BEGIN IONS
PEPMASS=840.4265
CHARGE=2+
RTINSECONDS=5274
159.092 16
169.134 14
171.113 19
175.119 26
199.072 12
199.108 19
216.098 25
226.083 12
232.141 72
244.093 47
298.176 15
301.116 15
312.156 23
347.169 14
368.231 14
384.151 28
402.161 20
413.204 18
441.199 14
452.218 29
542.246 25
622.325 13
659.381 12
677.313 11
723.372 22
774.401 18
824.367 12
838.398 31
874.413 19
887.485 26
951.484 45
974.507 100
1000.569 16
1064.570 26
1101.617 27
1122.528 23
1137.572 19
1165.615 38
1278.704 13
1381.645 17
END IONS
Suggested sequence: NEGTLTIIDTGIGM(ox)TK
Probability: 99%
PTMs: oxidation on M14
Calculated monoisotopic mass: 1678.8448 Da
Precursor mass error: -3.8 ppm
Intensity explained: 47%
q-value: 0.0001
Precursor neutral mass: 1678.838 Da
Order taken from the database: N1-E2, G11-I12, G13-K16
Peak labels:
| m/z | ion |
|---|---|
| 244.09 | b2 |
| 951.48 | y9 |
| 1165.62 | y11 |
| 838.40 | y8 |
| 452.22 | y4 |
| 384.15 | b4-H2O |
| 1101.62 | y11-CH4SO |
| 1064.57 | y10 |
| 887.49 | y9-CH4SO |
| 216.10 | a2 |
| 723.37 | y7 |
| 402.16 | b4 |
| 774.40 | y15-H2O++ |
| 1000.57 | y10-CH4SO |
| 301.12 | b3 |
| 622.33 | y6 |
| 1278.70 | y12 |
| 226.08 | b2-H2O |

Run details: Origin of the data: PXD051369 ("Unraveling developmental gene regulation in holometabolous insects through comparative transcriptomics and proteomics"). Sample source (organism): Bombyx mori. Developmental time course of the silkworm Bombyx mori covering egg, larval, pupal and adult stages, profiled by paired proteomics and 3' RNA-seq from the same whole-animal samples. Five pooled replicates per timepoint were measured by label-free single-shot proteomics to characterise stage-specific protein dynamics and compare them with transcripts and with Drosophila melanogaster. Experimental condition: material: whole animal; time: egg, freshly laid (white); stage: egg. The digesting enzyme was trypsin. Spectra were acquired by HCD fragmentation; the instrument was Orbitrap Exploris 480.